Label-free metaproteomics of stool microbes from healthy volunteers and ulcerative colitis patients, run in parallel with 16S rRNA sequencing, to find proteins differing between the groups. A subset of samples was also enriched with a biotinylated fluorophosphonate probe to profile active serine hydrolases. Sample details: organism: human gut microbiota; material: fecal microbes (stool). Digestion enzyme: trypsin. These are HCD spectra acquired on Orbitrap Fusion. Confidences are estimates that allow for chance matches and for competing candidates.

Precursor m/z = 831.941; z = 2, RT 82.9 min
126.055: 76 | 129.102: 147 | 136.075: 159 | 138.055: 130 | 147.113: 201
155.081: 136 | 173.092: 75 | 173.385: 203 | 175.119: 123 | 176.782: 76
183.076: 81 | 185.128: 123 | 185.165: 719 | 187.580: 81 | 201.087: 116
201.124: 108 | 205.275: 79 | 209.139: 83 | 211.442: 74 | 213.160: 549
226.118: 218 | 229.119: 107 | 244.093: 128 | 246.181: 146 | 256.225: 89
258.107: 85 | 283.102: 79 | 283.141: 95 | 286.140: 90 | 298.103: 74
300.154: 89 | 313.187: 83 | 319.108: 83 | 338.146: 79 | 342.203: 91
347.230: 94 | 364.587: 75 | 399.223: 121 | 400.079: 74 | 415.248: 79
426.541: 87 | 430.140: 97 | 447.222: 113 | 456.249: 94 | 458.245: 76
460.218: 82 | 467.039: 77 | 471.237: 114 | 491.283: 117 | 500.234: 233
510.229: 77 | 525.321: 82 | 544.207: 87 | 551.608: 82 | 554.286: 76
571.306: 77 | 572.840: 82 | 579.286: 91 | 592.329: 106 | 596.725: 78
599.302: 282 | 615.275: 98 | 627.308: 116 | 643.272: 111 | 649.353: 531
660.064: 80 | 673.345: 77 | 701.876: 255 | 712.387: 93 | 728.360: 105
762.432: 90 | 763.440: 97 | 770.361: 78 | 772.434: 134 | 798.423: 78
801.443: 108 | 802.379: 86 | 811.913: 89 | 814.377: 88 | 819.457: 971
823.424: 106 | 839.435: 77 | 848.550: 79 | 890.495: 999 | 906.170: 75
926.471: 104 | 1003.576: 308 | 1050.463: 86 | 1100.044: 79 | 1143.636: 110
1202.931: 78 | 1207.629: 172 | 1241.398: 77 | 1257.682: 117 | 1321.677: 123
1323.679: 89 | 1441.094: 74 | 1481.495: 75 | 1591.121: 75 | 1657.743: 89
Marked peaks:
| m/z | ion |
|---|---|
| 129.102 | y1-H2O |
| 147.113 | y1 |
| 185.128 | internal-IA |
| 185.165 | a2 |
| 201.124 | internal-TV |
| 213.160 | b2 |
| 229.119 | internal-VE |
| 244.093 | internal-EN |
| 246.181 | y2 |
| 319.108 | internal-NGM[+15.9949] |
| 342.203 | b3 |
| 347.230 | y3 |
| 456.249 | b4 |
| 491.283 | y5 |
| 592.329 | y6 |
| 643.272 | b6-NH3 |
| 649.353 | y7 |
| 762.432 | y8 |
| 801.443 | y9-H2O |
| 819.457 | y9 |
| 823.424 | precursor-NH3++ |
| 890.495 | y10 |
| 1003.576 | y11 |
| 1143.636 | y13-CH4SO |
| 1207.629 | y13 |
| 1257.682 | y14-CH4SO |
| 1321.677 | y14 |
Assignment: LVENGM[+15.9949]IAGLGTGSTVK [very high, 99%]
Molecular formula: C70H123N19O25S | Calculated mass: 1661.8658 Da | Share of listed intensity explained: 48% | Cleavages seen: 13 of 16 | Observed mass: 1661.867 Da | Order not shown by the fragments: L1-V2, G5-M6, G13-S14